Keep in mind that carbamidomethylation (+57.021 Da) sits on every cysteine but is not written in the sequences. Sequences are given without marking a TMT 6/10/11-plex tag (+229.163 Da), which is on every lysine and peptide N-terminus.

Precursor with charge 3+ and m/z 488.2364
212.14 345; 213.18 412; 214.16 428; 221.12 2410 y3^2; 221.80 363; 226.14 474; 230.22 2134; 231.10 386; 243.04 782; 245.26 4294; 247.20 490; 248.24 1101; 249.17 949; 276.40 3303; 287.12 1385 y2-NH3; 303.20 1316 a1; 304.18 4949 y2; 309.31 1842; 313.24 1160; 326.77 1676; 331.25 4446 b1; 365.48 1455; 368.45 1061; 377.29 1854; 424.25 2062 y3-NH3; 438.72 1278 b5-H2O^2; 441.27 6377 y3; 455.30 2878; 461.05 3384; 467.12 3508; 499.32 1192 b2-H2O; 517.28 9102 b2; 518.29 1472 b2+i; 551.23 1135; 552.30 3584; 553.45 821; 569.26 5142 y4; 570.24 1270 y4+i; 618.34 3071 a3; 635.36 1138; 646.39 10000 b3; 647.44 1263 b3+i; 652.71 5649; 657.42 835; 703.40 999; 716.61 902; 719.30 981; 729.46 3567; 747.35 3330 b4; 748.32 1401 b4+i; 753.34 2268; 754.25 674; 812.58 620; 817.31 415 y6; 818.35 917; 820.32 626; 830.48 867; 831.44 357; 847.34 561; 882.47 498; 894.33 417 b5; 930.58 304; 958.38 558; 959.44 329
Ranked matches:
* TWETM[Oxidation]QHER 0.99
Modified residues: oxidation on M5 | Elemental formula: C59[13C]4H96N17[15N]O20S | Monoisotopic mass: 1461.6874 Da | Matched intensity: 50% | Backbone bonds with an ion: 7 of 8 | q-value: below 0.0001 | Source protein: Gasdermin-D (Gsdmd, Q9D8T2) | Position in protein: 130-138

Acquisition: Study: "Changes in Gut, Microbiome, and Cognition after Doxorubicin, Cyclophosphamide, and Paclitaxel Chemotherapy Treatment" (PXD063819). Sampled organism(s): Mus musculus. Mice were treated with chemotherapy (doxorubicin, cyclophosphamide and paclitaxel) to relate intestinal inflammation, gut microbiome changes and cognitive changes. Proteins were quantified in one TMT multiplex combining treated and control samples, split into basic-pH super-fractions. Enzyme: trypsin. Which instrument? Orbitrap Eclipse. Low-resolution MS/MS; allow 0.5 m/z on fragment masses.